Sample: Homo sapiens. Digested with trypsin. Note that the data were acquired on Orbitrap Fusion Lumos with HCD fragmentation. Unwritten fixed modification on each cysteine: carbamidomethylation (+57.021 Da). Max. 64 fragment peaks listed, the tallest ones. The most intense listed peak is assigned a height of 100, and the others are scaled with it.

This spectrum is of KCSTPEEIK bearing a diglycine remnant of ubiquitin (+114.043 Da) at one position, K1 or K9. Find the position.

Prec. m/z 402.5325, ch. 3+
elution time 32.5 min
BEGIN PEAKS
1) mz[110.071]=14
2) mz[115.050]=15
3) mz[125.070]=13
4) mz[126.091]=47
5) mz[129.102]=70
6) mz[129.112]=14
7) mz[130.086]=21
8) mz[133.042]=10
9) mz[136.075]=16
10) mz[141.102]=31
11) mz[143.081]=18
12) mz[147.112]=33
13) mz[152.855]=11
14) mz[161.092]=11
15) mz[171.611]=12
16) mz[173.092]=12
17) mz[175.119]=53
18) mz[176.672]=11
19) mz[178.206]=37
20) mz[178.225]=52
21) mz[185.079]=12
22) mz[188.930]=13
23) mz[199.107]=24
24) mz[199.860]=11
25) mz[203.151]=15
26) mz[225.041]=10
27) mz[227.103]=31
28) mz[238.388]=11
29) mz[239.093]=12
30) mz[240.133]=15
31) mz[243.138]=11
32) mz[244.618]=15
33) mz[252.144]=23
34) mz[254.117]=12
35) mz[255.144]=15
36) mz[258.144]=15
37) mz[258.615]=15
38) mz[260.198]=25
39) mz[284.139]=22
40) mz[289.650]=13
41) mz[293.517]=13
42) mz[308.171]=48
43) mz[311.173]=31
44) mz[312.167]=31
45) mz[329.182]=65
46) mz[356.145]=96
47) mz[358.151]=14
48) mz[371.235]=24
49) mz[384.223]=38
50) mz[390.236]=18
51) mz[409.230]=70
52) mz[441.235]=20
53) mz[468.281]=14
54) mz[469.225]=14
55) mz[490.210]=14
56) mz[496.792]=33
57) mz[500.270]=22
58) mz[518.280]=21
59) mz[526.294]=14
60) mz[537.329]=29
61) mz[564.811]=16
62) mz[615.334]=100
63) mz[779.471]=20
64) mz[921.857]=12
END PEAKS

y1+ at 147.112, y5++ at 308.171 and y5+ at 615.334 can be explained by K1 but not by K9. Result: site K1, K[+114.0429]CSTPEEIK.

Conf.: very strong, 98%
Annotated peaks:
615.334,y5+
129.102,y1-H2O+
308.171,y5++
147.112,y1+
260.198,y2+
371.235,y3-H2O+
500.270,y4-H2O+
518.280,y4+
130.086,y1-NH3+
490.210,b3+
133.042,imm(C(cam))